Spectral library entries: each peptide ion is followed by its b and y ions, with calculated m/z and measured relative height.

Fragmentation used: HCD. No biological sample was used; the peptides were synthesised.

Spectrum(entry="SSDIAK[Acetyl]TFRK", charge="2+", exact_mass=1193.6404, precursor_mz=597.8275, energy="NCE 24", mass_to_charge=[147.11, 175.07, 290.10, 303.21, 373.19, 396.74, 403.18, 450.28, 453.28, 474.22, 510.80, 524.77, 551.33, 554.31, 644.33, 721.44, 792.47, 905.56, 1020.58, 1048.54], relInt=[40, 100, 579, 100, 30, 60, 210, 120, 589, 110, 519, 110, 440, 260, 50, 529, 999, 150, 160, 100], ann=["y1", "b2", "b3", "y2", "b7++", "y6++", "b4", "y3", "y7++", "b5", "y8++", "b9++", "y4", "y9++", "b6", "y5", "y6", "y7", "y8", "b9"])

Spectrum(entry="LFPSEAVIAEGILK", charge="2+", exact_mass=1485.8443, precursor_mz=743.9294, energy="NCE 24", mass_to_charge=[260.20, 261.16, 430.30, 559.34, 613.85, 630.38, 687.39, 743.47, 842.53, 913.57, 1042.61, 1129.65, 1226.70], relInt=[10, 80, 20, 20, 999, 50, 40, 70, 30, 30, 20, 30, 100], ann=["y2", "b2", "y4", "y5", "y12++", "y6", "y13++", "y7", "y8", "y9", "y10", "y11", "y12"])

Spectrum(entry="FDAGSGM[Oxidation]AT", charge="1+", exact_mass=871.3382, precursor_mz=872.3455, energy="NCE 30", mass_to_charge=[191.10, 263.10, 334.14, 338.14, 391.16, 395.16, 478.19, 482.19, 535.21, 539.21, 610.25, 682.25, 725.28, 753.29], relInt=[169, 626, 397, 999, 217, 349, 313, 241, 554, 445, 614, 806, 229, 325], ann=["y2", "b2", "b3", "y3", "b4", "y4", "b5", "y5", "b6", "y6", "y7", "b7", "y8", "b8"])